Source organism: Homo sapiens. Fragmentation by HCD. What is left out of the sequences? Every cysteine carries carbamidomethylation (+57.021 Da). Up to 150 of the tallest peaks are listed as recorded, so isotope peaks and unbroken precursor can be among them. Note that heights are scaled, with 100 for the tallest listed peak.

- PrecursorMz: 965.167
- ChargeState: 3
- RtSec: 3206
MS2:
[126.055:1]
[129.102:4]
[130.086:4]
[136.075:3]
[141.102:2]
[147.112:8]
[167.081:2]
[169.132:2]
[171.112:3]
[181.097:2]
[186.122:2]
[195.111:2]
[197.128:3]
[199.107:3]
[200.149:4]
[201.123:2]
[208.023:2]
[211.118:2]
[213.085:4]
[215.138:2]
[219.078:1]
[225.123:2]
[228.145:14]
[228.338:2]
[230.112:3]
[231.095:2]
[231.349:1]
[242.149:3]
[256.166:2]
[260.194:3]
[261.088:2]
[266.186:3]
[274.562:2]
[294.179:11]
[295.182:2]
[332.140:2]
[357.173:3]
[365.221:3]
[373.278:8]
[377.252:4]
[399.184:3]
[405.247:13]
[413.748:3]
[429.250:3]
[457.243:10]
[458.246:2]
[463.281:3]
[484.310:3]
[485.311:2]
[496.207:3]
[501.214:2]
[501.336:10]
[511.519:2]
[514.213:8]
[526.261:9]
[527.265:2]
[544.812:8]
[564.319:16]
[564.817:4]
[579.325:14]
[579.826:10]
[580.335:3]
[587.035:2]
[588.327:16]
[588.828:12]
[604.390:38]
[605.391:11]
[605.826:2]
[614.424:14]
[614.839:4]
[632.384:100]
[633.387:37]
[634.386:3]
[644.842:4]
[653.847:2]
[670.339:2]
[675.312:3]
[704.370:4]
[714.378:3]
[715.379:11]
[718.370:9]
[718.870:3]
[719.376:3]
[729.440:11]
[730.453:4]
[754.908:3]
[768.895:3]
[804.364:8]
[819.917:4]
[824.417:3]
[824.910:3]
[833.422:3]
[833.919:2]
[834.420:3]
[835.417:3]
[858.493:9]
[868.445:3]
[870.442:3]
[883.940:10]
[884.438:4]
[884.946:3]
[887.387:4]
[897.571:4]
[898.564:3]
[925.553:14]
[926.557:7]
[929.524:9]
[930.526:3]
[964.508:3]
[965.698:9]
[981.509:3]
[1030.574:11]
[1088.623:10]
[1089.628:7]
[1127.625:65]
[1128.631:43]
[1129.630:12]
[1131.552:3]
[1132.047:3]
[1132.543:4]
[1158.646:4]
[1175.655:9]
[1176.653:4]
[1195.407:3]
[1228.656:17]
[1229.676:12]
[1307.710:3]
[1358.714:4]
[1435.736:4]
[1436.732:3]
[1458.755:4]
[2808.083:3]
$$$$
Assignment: RAPPPLPPVYSMETETPTAEDIQLLK 99%
Modified residues: none | Monoisotopic mass: 2892.4943 Da | Intensity explained: 82% | From protein: Serine/threonine-protein phosphatase 2A 56 kDa regulatory subunit delta isoform (PPP2R5D, Q14738) | Residues: 523-548 | Organism: Homo sapiens | Precursor neutral mass: 2892.479 Da
Marked peaks: 129.102 (y1-H2O), 130.086 (y1-NH3), 136.075 (imm(Y)), 147.112 (y1), 169.132 (int. PV-CO), 171.112 (int. TP-CO), 181.097 (int. TP-H2O), 195.111 (int. PP), 197.128 (int. PV), 199.107 (int. TP), 200.149 (a2), 211.118 (b2-NH3), 213.085 (int. ET-H2O), 219.078 (int. SM), 228.145 (b2), 231.095 (int. ET), 242.149 (int. IQ), 260.194 (y2), 261.088 (int. ME), 294.179 (int. PPV), 295.182 (int. PPV iso1), 357.173 (int. DIQ), 365.221 (b7++), 373.278 (y3), 399.184 (int. PTAE), 405.247 (int. PPPL), 413.748 (b8++), 457.243 (int. PPVY), 458.246 (int. PPVY iso1), 463.281 (b9++), 484.310 (y4-NH3), 485.311 (y4-NH3 iso1), 501.336 (y4), 514.213 (int. PTAED), 544.812 (b10++), 564.319 (y10++), 564.817 (y10++ iso1), 579.325 (b11-H2O++), 579.826 (b11-H2O++ iso1), 588.327 (b11++), 588.828 (b11++ iso1), 604.390 (a6), 605.391 (a6 iso1), 605.826 (y11-H2O++), 614.424 (y5), 614.839 (y11++), 632.384 (b6), 633.387 (b6 iso1), 634.386 (b6 iso2), 644.842 (b12-H2O++), 653.847 (b12++), 675.312 (int. PPVYSM), 718.370 (b13++), 718.870 (b13++ iso1), 719.376 (b13++ iso2), 729.440 (b7), 768.895 (b14++), 824.417 (b15-H2O++), 833.422 (b15++), 833.919 (b15++ iso1), 834.420 (b15++ iso2), 858.493 (y7), 883.940 (b16++), 884.438 (b16++ iso1), 884.946 (b16++ iso2), 925.553 (b9), 926.557 (b9 iso1), 929.524 (y8), 930.526 (y8 iso1), 1030.574 (y9), 1088.623 (b10), 1089.628 (b10 iso1), 1127.625 (y10), 1128.631 (y10 iso1), 1129.630 (y10 iso2), 1131.552 (y20++), 1132.047 (y20++ iso1), 1132.543 (y20++ iso2), 1175.655 (b11), 1176.653 (b11 iso1), 1228.656 (y11), 1435.736 (b13), 1436.732 (b13 iso1), 1458.755 (y13)